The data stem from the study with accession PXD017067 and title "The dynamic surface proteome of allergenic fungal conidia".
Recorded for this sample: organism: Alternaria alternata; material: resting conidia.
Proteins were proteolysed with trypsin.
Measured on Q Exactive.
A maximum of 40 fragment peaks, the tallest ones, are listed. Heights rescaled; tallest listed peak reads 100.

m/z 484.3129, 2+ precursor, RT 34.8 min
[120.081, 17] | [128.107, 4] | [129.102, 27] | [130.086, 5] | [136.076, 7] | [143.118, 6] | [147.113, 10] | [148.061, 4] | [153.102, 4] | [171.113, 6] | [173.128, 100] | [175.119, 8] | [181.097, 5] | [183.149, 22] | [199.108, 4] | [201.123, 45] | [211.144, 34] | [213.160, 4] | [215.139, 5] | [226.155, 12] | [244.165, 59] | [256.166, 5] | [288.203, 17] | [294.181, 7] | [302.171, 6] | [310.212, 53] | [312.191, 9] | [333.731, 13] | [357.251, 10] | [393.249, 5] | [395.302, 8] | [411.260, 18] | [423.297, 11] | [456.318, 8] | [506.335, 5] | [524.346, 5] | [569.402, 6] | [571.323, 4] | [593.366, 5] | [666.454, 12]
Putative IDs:
1. SLTPIVIPK (0.99)
Modifications: none; Calculated monoisotopic mass: 966.6114 Da; Mass error: -0.1 ppm; Intensity explained: 84%; Backbone bonds with an ion: 7 of 8
Peak identities:
m/z 147.113: y1
m/z 244.165: y2
m/z 357.251: y3
m/z 456.318: y4
m/z 569.402: y5
m/z 666.454: y6
m/z 333.731: y6^2+
m/z 201.123: b2
m/z 302.171: b3
m/z 129.102: y1-H2O
m/z 130.086: y1-NH3
m/z 226.155: y2-H2O
m/z 593.366: b6-H2O
m/z 173.128: a2
m/z 171.113: internal-TP-CO
m/z 181.097: internal-TP-H2O
m/z 183.149: internal-PI-CO
m/z 199.108: internal-TP
m/z 211.144: internal-PI
m/z 213.160: internal-IV
m/z 215.139: internal-LT
m/z 294.181: internal-LTP-H2O
m/z 310.212: internal-PIV
m/z 312.191: internal-LTP
m/z 411.260: internal-TPIV
m/z 423.297: internal-PIVI